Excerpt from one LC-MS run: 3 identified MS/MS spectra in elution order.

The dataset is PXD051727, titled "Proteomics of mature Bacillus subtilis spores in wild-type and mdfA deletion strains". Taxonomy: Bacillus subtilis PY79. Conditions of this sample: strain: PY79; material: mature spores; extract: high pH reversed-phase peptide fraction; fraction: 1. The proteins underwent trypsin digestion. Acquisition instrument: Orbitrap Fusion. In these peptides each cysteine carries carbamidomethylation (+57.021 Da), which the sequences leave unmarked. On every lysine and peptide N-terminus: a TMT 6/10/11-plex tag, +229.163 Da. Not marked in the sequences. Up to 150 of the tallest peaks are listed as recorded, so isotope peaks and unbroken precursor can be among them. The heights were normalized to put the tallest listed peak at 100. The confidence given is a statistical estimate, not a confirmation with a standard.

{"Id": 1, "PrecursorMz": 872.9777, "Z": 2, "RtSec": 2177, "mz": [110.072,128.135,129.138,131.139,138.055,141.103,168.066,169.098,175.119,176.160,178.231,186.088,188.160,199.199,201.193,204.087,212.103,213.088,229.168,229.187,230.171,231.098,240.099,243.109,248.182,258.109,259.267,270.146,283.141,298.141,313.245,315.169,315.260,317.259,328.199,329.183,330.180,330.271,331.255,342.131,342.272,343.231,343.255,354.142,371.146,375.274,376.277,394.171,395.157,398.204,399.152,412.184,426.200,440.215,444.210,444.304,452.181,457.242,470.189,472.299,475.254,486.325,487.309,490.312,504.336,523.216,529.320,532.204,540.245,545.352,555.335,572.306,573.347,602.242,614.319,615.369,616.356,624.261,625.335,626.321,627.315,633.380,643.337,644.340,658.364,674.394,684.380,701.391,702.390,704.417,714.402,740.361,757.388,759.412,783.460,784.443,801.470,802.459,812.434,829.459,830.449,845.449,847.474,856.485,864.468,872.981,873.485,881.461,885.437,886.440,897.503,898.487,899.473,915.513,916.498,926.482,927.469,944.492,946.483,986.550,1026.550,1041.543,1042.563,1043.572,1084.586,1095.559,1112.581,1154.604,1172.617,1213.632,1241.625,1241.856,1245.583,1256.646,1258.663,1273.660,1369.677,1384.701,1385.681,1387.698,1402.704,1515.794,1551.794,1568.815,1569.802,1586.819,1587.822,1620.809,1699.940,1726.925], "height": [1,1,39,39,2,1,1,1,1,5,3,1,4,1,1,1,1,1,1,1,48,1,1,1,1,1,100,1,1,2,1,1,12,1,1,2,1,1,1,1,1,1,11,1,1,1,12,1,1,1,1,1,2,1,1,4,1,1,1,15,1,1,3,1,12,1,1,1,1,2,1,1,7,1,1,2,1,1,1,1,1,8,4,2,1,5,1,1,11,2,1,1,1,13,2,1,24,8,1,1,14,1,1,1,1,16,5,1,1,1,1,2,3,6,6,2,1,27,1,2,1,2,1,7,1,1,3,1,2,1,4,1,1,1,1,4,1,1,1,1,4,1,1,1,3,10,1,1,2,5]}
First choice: IETEGANPAEQK
Probability: 99%
Share of listed intensity explained: 69% | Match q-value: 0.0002 | Precursor neutral mass: 1743.941 Da
Peaks accounted for: intact tag = 230.171, tag reporter = 131.139, tag reporter = 129.138, b7 = 944.492, y5 = 801.470, prec^2 = 872.981, b2 = 472.299, b6 = 830.449, b5 = 759.412, y1 = 376.277, y2 = 504.336, a1 = 315.260, b1 = 343.255, b4 = 702.390, y3 = 633.380, a6 = 802.459, y8 = 1043.572, b3 = 573.347, a7 = 916.498, y6 = 915.513, a4 = 674.394, prec^2 13C = 873.485, a2 = 444.304, y10 = 1273.660, y11 = 1402.704, b10 = 1241.625, b9 = 1112.581, y2-17 = 487.309, a3 = 545.352, y3-18 = 615.369, y6-17 = 898.487, y4 = 704.417, PAE internal = 298.141, y9 = 1172.617, PAEQ internal = 426.200, y7 = 986.550, y5-18 = 783.460, b8 = 1041.543, b7-18 = 926.482, y5-17 = 784.443, b4-18 = 684.380, b3-18 = 555.335, b9-17 = 1095.559, a10 = 1213.632, b11 = 1369.677, y2-18 = 486.325, PA internal = 169.098, a9 = 1084.586, tag reporter = 128.135, b7-17 = 927.469, y9-18 = 1154.604, y11-18 = 1384.701, NP internal = 212.103, y8-17 = 1026.550, prec-17^2 = 864.468, ET-18 internal = 213.088, NPAE internal = 412.184, EQ internal = 258.109, EQ-18 internal = 240.099, AN internal = 186.088, y11-17 = 1385.681, y6-18 = 897.503, ET internal = 231.098, y10-17 = 1256.646, PA-28 internal = 141.103, b6-18 = 812.434, GAN internal = 243.109, ANP internal = 283.141, y3-17 = 616.356

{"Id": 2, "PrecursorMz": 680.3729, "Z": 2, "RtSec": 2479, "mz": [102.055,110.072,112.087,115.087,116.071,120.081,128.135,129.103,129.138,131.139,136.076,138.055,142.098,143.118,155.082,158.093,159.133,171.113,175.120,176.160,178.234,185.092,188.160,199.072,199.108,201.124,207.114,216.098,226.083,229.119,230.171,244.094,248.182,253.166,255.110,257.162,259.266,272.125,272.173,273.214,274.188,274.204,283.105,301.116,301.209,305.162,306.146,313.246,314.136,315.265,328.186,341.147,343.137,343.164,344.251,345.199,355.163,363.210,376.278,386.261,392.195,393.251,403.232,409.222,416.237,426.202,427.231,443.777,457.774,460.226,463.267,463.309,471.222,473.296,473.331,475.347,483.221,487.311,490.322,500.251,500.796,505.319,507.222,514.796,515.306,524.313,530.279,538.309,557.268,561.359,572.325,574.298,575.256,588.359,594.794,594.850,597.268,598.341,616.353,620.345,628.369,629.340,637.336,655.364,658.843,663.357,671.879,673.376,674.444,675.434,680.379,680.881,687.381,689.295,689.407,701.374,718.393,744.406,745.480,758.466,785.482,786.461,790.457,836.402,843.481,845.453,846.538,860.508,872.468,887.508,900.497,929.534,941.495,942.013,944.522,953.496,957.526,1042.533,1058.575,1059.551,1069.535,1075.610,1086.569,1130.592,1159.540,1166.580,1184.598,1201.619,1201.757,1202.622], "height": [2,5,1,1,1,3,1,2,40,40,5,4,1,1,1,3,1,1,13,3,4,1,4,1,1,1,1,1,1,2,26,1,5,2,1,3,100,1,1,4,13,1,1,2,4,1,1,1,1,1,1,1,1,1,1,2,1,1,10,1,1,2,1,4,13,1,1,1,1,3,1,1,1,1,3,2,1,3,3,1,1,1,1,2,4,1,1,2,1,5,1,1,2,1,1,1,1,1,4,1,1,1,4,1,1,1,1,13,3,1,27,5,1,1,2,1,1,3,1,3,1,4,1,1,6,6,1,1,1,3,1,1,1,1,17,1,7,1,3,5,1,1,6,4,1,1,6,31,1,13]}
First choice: ADVTGLGNEVR
Probability: 99%
Share of listed intensity explained: 48% | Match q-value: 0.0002 | Precursor neutral mass: 1358.731 Da
Peaks accounted for: tag reporter = 129.138, tag reporter = 131.139, prec^2 = 680.379, intact tag = 230.171, y9 = 944.522, y2 = 274.188, b2 = 416.237, b5 = 673.376, y1 = 175.120, b8 = 957.526, b9 = 1086.569, b7 = 843.481, y8 = 845.453, y10 = 1059.551, prec^2 13C = 680.881, b6 = 786.461, b3 = 515.306, b1 = 301.209, a1 = 273.214, b4 = 616.353, y1-17 = 158.093, y7 = 744.406, a6 = 758.466, a9 = 1058.575, a3 = 487.311, y2-17 = 257.162, imm(E) = 102.055, GNE internal = 301.116, b5-18 = 655.364, y5-17 = 557.268, NEV internal = 343.164, y3 = 403.232, a8 = 929.534, y10^2 = 530.279, y4-17 = 500.251, y5 = 574.298, a4 = 588.359, imm(R-17) = 112.087, y6 = 687.381, tag reporter = 128.135, b9-17 = 1069.535, b4-18 = 598.341, GNE-18 internal = 283.105

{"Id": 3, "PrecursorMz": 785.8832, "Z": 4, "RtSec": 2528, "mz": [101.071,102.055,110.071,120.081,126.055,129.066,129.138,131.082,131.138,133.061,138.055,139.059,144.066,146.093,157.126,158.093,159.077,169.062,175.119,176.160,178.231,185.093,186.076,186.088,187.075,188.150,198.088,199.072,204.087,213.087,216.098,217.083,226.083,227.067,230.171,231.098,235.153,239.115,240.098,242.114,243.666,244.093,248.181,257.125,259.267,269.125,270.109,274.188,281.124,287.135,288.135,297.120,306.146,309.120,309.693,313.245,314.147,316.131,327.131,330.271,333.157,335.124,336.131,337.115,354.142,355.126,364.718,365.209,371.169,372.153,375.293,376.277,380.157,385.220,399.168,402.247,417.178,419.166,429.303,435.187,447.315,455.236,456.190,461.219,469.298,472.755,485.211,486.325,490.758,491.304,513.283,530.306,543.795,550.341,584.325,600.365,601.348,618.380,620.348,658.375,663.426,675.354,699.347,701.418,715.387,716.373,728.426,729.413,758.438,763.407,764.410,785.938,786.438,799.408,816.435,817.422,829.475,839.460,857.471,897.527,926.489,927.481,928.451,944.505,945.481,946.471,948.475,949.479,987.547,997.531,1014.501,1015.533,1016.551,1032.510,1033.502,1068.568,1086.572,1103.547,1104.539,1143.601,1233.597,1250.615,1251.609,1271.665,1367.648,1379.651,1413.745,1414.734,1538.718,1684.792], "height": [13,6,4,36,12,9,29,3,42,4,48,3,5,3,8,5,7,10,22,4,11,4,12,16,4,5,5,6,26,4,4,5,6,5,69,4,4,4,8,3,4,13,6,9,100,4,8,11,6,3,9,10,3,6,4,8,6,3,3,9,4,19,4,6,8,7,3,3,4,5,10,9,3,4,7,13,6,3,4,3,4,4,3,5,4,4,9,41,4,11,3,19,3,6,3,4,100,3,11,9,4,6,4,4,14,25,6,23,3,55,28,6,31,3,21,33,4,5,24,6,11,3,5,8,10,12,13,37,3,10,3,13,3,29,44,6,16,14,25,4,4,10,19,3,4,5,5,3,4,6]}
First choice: QNQQSAAGQQGQFGTEFASETDAQQVR
Probability: 90%
Share of listed intensity explained: 35% | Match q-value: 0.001 | Precursor neutral mass: 3139.504 Da
Peaks accounted for: y5 = 601.348, intact tag = 230.171, y9 = 1033.502, tag reporter = 131.138, imm(F) = 120.081, y7 = 817.422, tag reporter = 129.138, y6 = 716.373, y10 = 1104.539, y1 = 175.119, y4 = 530.306, y11 = 1251.609, y3 = 402.247, imm(Q) = 101.071, y8 = 946.471, y2 = 274.188, FGT-18 internal = 288.135, AGQ internal = 257.125, imm(E) = 102.055, GQQ internal = 314.147, y8-18 = 928.451, QGQF internal = 461.219, y1-17 = 158.093, y14 = 1538.718, QSA-18 internal = 269.125, y11-18 = 1233.597, y3-17 = 385.220, y6-17 = 699.347, NQQ internal = 371.169, GQF internal = 333.157, y4-17 = 513.283, y7-18 = 799.408, FGT internal = 306.146, QSA internal = 287.135, FGTE internal = 435.187, y5-17 = 584.325